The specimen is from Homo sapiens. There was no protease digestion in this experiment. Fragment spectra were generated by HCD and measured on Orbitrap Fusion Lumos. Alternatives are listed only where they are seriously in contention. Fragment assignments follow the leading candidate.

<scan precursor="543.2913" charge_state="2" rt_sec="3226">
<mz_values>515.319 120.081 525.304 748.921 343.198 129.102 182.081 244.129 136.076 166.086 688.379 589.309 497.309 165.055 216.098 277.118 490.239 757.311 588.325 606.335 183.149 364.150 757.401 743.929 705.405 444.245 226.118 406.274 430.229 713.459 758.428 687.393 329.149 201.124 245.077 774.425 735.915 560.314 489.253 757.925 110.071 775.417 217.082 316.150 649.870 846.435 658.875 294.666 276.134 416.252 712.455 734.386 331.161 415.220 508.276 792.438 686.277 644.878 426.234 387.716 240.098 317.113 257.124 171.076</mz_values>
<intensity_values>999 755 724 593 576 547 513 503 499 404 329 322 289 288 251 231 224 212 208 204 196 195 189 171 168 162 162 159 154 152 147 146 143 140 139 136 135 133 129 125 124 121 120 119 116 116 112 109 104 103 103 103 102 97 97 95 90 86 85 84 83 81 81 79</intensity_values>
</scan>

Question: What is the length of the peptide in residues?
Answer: 9 residues in total.

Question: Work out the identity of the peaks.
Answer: 166.086 (y1); 257.124 (b2); 606.335 (b5); 705.405 (b6); 792.438 (b7); 276.134 (y2-18); 277.118 (y2-17); 364.150 (y3-17); 240.098 (b2-17); 489.253 (b4-18); 490.239 (b4-17); 588.325 (b5-18); 589.309 (b5-17); 294.666 (b5-18^2); 687.393 (b6-18); 688.379 (b6-17); 774.425 (b7-18); 775.417 (b7-17); 387.716 (b7-18^2); 110.071 (imm(H)); 120.081 (imm(F))

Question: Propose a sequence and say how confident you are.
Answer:
* QQIHVVSQF	almost certain, 99%

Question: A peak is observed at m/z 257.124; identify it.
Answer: m/z 257.124 is labelled b2, which refers to the first 2 residues (QQ), charge 1+.

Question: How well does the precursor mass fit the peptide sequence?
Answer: Calculated m/z 543.2905 implies an error of +1.4 ppm.

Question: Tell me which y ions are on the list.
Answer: y1.

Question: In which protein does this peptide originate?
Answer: Vam6/Vps39-like protein (VPS39, Q96JC1), residues 78 to 86.